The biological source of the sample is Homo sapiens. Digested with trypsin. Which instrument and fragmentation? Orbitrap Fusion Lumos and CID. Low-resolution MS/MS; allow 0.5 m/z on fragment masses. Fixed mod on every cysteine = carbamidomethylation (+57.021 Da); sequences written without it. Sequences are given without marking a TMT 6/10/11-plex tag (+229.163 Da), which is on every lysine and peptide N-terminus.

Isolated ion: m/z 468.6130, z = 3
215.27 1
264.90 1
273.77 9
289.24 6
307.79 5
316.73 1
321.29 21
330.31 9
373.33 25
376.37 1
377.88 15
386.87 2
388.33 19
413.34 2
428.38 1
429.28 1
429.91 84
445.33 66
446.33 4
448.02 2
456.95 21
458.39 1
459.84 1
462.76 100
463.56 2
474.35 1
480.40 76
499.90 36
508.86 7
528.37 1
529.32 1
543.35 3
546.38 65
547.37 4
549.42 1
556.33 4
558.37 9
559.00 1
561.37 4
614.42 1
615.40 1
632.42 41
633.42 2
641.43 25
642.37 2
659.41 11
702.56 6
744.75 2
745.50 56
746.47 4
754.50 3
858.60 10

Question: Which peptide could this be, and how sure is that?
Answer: MLSALLTGVNR - very high, 99%

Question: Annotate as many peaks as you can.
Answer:
| m/z | ion |
|---|---|
| 273.77 | y5 2+ |
| 289.24 | y2 |
| 321.29 | y6-H2O 2+ |
| 330.31 | y6 2+ |
| 373.33 | b5 2+ |
| 377.88 | y7-H2O 2+ |
| 386.87 | y7 2+ |
| 388.33 | y3 |
| 429.91 | b6 2+ |
| 445.33 | y4 |
| 456.95 | y9-H2O 2+ |
| 462.76 | parent-H2O 3+ |
| 480.40 | b7 2+ |
| 499.90 | b8-H2O 2+ |
| 508.86 | b8 2+ |
| 543.35 | b3-H2O |
| 546.38 | y5 |
| 547.37 | y5 M+1 |
| 558.37 | b9 2+ |
| 561.37 | b3 |
| 632.42 | b4 |
| 633.42 | b4 M+1 |
| 641.43 | y6-H2O |
| 642.37 | y6-H2O M+1 |
| 659.41 | y6 |
| 745.50 | b5 |
| 746.47 | b5 M+1 |
| 754.50 | y7-H2O |
| 858.60 | b6 |

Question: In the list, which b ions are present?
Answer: b3, b4, b5, b6, b7, b8 and b9.

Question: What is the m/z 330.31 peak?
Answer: That's y6 2+ at m/z 330.31, in other words the last 6 residues (LTGVNR), charge 2+.